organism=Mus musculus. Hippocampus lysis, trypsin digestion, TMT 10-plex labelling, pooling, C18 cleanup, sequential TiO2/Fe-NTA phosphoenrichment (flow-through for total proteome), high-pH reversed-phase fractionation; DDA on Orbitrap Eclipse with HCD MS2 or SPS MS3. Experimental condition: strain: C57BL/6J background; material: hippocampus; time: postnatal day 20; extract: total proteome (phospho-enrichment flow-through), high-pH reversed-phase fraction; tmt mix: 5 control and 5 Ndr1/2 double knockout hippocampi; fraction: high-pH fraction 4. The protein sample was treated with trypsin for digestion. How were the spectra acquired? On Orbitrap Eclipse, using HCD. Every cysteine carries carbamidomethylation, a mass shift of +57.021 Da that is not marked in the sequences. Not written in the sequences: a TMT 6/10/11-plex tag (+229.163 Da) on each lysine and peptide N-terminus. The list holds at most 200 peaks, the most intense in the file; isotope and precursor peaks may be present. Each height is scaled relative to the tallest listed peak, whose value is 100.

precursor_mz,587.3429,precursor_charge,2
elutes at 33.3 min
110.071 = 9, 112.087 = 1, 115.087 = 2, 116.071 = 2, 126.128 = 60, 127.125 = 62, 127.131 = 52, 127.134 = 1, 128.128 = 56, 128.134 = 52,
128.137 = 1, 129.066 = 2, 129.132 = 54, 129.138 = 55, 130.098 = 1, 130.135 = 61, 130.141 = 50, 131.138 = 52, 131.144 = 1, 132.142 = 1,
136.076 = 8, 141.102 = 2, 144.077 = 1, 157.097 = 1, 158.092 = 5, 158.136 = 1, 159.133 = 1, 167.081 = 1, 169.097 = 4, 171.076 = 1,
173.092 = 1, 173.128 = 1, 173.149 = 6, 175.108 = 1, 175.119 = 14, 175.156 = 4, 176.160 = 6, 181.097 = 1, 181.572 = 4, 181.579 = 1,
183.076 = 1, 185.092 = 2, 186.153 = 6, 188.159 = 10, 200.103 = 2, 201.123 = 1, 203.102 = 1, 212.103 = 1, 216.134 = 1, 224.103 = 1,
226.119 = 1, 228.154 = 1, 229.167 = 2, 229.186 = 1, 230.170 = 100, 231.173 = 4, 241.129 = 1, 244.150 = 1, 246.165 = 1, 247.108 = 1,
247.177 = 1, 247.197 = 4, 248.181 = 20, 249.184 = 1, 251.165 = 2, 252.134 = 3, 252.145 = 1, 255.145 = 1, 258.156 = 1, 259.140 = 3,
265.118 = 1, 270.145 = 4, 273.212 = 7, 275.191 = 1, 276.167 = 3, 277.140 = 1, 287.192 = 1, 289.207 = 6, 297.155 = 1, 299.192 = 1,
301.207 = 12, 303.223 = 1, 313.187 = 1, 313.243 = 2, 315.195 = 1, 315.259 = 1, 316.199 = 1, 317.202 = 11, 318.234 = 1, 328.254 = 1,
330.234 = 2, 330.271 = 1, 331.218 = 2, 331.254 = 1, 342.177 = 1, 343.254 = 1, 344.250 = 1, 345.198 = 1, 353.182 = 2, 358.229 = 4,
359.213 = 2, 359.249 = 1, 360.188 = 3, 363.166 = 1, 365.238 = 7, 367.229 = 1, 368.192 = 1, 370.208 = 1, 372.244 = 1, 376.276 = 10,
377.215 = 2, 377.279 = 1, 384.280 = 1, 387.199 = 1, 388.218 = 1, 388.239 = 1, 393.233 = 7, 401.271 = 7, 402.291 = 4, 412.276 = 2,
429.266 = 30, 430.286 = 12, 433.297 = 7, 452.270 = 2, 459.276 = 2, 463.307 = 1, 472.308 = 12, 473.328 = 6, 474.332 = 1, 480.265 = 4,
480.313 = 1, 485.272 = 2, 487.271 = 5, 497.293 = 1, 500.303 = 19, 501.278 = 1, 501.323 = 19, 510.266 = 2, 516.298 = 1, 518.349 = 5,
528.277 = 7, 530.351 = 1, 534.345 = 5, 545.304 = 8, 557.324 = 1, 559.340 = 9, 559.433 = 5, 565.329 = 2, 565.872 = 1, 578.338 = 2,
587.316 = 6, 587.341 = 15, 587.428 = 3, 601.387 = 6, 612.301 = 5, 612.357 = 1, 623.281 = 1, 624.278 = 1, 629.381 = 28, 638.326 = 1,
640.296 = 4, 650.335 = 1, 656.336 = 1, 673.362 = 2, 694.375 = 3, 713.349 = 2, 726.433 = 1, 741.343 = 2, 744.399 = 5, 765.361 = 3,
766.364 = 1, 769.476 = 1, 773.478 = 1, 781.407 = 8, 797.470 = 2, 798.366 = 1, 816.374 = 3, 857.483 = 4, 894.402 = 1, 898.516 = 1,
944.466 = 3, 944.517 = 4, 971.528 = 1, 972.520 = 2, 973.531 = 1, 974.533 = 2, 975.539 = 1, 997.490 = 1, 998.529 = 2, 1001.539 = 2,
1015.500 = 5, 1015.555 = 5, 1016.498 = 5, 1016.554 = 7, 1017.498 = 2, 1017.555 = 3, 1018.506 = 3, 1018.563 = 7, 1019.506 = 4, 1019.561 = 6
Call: SLAQPATTR [99%]
Elemental formula: C47[13C]4H89N14[15N]O16; Precursor mass error: -0.3 ppm; Matched intensity: 66%; Cleavages seen: 8 of 8; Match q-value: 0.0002; From protein: Protein MTSS 2 (Mtss2, Q6P9S0); Location: 274-282; Taxon: Mus musculus; Measured neutral mass: 1172.671 Da
Annotated peaks: {"112.087": "imm(R-NH3)", "126.128": "tag reporter", "127.125": "tag reporter", "127.131": "tag reporter", "127.134": "tag reporter", "128.128": "tag reporter", "128.134": "tag reporter", "128.137": "tag reporter", "129.132": "tag reporter", "129.138": "tag reporter", "130.135": "tag reporter", "130.141": "tag reporter", "131.138": "tag reporter", "131.144": "tag reporter", "132.142": "tag reporter isotope", "158.092": "y1-NH3", "175.119": "y1", "230.170": "intact tag", "231.173": "intact tag isotope", "252.134": "PAT-H2O internal", "258.156": "y2-H2O", "259.140": "y2-NH3", "270.145": "PAT internal", "276.167": "y2", "289.207": "a1", "297.155": "AQP internal", "313.187": "LAQ internal", "317.202": "b1", "360.188": "y3-NH3", "368.192": "AQPA internal", "377.215": "y3", "402.291": "a2", "412.276": "b2-H2O", "430.286": "b2", "473.328": "a3", "474.332": "a3 isotope", "501.323": "b3", "528.277": "y5-NH3", "545.304": "y5", "578.338": "parent-H2O(2+)", "587.341": "parent(2+)", "601.387": "a4", "612.357": "b4-NH3", "629.381": "b4", "656.336": "y6-NH3", "673.362": "y6", "726.433": "b5", "744.399": "y7", "769.476": "a6", "797.470": "b6", "857.483": "y8", "898.516": "b7"}